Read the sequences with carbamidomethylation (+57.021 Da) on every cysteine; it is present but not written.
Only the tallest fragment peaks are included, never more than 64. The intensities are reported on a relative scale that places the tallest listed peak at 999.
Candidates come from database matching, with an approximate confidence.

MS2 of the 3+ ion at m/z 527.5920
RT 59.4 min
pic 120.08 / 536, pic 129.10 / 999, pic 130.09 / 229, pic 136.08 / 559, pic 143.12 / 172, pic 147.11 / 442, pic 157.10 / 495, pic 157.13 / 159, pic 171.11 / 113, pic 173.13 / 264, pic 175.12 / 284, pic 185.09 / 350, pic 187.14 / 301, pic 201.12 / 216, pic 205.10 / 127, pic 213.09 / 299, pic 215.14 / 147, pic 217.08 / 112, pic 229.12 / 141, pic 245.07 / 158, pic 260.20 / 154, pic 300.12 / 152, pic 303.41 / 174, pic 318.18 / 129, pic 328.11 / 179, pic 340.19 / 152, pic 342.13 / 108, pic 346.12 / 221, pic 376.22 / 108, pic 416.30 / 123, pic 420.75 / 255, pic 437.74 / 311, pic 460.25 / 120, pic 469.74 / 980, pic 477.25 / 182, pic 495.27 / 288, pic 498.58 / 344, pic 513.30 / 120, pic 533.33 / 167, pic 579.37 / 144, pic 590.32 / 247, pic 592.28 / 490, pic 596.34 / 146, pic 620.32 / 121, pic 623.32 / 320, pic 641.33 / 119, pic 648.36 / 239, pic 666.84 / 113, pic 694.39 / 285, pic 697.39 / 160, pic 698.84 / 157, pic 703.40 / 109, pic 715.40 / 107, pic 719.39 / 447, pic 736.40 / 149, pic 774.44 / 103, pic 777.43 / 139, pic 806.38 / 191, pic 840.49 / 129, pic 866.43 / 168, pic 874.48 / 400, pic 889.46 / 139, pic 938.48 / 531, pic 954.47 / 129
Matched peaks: immonium Y at 136.08; a2 at 157.10; y1 at 175.12; b2 at 185.09; b3 at 300.12; internal DET-18 at 328.11; internal PDE at 342.13; internal DET at 346.12; y3 at 416.30; y7-64^2+ at 437.74; y7^2+ at 469.74; y12^3+ at 498.58; y10^2+ at 641.33; y11-64^2+ at 666.84; y5 at 694.39; y11^2+ at 698.84; y7-64 at 874.48; y7 at 938.48
Leading candidate: SPDETLPM[+15.9949]DYLKR
Posterior probability: 0.99
Monoisotopic mass: 1579.7552 Da | Observed mass: 1579.754 Da | Residues the ladder does not order: E4-L6, P7-M8, D9-Y10, L11-K12
Probably mixed in: RGYTNVDALDVTQK, 3+, precursor 527.27. Ions: y1 at 147.11; y3 at 376.22; y5 at 590.32; b5 at 592.28; y6 at 703.40; y7 at 774.44; b7 at 806.38; y8 at 889.46

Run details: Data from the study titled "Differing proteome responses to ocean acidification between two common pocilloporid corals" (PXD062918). This one is from Stylophora pistillata. Sample details: material: whole body tissue; treatment: seawater pCO2 ~480 ppm (control); time: 62 days; medium: seawater at 28 C; method: Q Exactive HF, label-free. Digested with trypsin. The technique used to fragment the peptides was HCD.